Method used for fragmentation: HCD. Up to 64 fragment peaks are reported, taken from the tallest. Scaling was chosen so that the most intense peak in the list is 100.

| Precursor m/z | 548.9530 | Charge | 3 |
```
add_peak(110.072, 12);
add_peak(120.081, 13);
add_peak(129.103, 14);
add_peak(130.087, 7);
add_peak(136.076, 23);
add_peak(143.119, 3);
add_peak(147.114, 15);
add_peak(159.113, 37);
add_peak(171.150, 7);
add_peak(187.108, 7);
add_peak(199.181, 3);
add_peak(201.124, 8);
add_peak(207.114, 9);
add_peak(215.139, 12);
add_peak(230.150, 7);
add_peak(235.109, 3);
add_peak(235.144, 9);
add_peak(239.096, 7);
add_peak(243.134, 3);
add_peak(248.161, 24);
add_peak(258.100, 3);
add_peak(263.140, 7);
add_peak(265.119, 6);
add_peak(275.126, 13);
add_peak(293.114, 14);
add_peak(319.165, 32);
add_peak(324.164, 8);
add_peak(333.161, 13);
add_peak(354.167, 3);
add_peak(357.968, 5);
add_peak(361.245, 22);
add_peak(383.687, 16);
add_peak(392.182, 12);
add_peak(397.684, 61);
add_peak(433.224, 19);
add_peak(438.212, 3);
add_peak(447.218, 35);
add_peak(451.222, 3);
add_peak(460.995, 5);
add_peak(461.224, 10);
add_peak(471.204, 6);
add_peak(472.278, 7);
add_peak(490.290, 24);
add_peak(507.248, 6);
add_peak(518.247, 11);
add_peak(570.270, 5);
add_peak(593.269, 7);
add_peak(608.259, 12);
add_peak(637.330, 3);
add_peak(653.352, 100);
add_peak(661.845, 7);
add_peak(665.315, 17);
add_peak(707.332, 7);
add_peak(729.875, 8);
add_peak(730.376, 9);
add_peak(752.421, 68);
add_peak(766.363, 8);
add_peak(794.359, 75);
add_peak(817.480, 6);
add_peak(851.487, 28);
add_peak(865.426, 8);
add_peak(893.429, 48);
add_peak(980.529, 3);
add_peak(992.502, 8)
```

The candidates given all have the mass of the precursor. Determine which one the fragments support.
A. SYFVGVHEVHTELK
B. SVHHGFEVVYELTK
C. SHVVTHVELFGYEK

Answer: B
How many b and y ions does each candidate match? 3 for A, 20 for B and 2 for C.

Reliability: 99%
Fragment ions: 147.114: y1 | 248.161: y2 | 361.245: y3 | 490.290: y4 | 653.352: y5 | 752.421: y6 | 851.487: y7 | 980.529: y8 | 729.875: y12^2 | 187.108: b2 | 324.164: b3 | 461.224: b4 | 518.247: b5 | 665.315: b6 | 333.161: b6^2 | 794.359: b7 | 397.684: b7^2 | 893.429: b8 | 447.218: b8^2 | 992.502: b9 | 129.103: y1-18 | 130.087: y1-17 | 230.150: y2-18 | 472.278: y4-18 | 438.212: b8-18^2 | 159.113: a2 | 766.363: a7 | 215.139: LT internal | 235.144: VY-28 internal | 243.134: EL internal | 263.140: VY internal | 265.119: YE-28 internal | 275.126: HH internal | 293.114: YE internal | 392.182: VYE internal | 507.248: YELT internal | 110.072: immonium H | 120.081: immonium F | 136.076: immonium Y | 730.376: y12^2+i